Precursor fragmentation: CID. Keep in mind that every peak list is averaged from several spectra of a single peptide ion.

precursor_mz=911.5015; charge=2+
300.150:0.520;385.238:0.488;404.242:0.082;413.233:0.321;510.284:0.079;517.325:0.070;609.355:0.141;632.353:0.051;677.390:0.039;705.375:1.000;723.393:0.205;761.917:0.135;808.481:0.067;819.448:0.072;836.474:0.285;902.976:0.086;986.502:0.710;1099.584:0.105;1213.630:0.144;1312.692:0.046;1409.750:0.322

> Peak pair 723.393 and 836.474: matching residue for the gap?
Difference 113.081, in line with leucine or isoleucine (L/I) (residue mass 113.084).

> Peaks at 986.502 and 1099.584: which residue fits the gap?
Measured gap 113.082 versus residue mass 113.084: a match to leucine or isoleucine (L/I).

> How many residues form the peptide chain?
A total of 17 residues.

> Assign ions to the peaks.
y(4) at 404.242 | y(5) at 517.325 | y(6) at 632.353 | y(9) at 986.502 | y(10) at 1099.584 | y(11) at 1213.630 | y(12) at 1312.692 | y(13) at 1409.750 | y(13)++ at 705.375 | y(14)++ at 761.917 | b(3) at 300.150 | b(4) at 413.233 | b(5) at 510.284 | b(6) at 609.355 | b(7) at 723.393 | b(8) at 836.474 | a(4) at 385.238 | a(8) at 808.481 | precursor-NH3++ at 902.976

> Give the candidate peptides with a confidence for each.
LADIPVNLPQEDISVAK (99%)

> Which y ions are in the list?
y4, y5, y6, y9, y10, y11, y12, y13 and y14.

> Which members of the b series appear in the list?
b3, b4, b5, b6, b7 and b8.